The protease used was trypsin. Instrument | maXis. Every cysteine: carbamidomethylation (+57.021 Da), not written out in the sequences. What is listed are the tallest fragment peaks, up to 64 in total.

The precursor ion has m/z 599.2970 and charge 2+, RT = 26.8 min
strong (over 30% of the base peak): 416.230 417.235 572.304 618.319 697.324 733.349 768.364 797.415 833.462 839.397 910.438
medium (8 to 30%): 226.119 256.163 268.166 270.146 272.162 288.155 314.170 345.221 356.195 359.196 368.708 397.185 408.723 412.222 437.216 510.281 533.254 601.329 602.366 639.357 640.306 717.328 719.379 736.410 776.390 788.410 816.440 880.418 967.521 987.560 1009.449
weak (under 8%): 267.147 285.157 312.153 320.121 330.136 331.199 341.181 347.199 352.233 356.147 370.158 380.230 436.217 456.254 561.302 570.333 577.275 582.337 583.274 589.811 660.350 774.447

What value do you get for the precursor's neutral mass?
M = (m/z − 1.00728) × 2 = 1196.579 Da.

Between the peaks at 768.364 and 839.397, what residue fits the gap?
The separation is 71.033, consistent with alanine (A) at residue mass 71.037.

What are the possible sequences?
SSLAAAGGFSSSR
Match confidence: 99%

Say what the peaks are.
- 270.146: b3-H2O
- 272.162: internal SLA
- 288.155: b3
- 331.199: a4
- 341.181: b4-H2O
- 359.196: b4
- 412.222: b5-H2O
- 436.217: y4
- 583.274: y5
- 640.306: y6
- 697.324: y7
- 768.364: y8
- 839.397: y9
- 910.438: y10
Another precursor seems to contribute: QVGLPQPQAEK, charge 2, m/z 597.83; its peaks: b3 285.157, y5 572.304, y7 797.415, y9 967.521